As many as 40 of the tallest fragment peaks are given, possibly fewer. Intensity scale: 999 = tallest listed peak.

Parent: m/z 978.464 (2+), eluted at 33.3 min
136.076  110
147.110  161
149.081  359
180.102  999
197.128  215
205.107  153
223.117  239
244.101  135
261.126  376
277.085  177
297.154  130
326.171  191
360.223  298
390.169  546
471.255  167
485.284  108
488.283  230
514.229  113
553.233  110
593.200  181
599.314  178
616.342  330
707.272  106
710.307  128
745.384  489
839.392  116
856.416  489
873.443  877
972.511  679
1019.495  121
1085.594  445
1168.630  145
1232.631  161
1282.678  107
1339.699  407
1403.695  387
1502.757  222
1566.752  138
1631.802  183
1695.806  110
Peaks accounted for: 360.223 is y3, 488.283 is y4, 616.342 is y5, 745.384 is y6, 873.443 is y7, 972.511 is y8, 1085.594 is y9, 1232.631 is y10, 1403.695 is y12, 1566.752 is y13, 1695.806 is y14, 261.126 is b2, 390.169 is b3, 553.233 is b4, 471.255 is y4-17, 599.314 is y5-17, 856.416 is y7-17, 1168.630 is y10-64, 1282.678 is y11-64, 1339.699 is y12-64, 1502.757 is y13-64, 1631.802 is y14-64, 839.392 is y14-18^2, 197.128 is b2-64, 326.171 is b3-64, 707.272 is b6-17, 277.085 is M(ox)E internal, 514.229 is QEQQ internal, 136.076 is immonium Y
Peptide matches: {"LM(ox)EYGNM(ox)LVQEQQNVK": "99%"}
Modifications: oxidation on M2 and oxidation on M7 | Monoisotopic mass: 1954.9128 Da | Backbone bonds with an ion: 11 of 15 | From protein: Ribulose bisphosphate carboxylase/oxygenase activase, chloroplastic (LOC112292188, A0A2K1JCZ6) | Order not fixed by the main ion series: L1-M2, G5-N6, N14-K16

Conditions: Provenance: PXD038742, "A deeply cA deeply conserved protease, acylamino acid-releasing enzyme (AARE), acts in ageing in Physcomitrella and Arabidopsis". The sample: organism: Physcomitrella patens. Peptides were generated by digestion with trypsin. The instrument in this experiment was Q Exactive.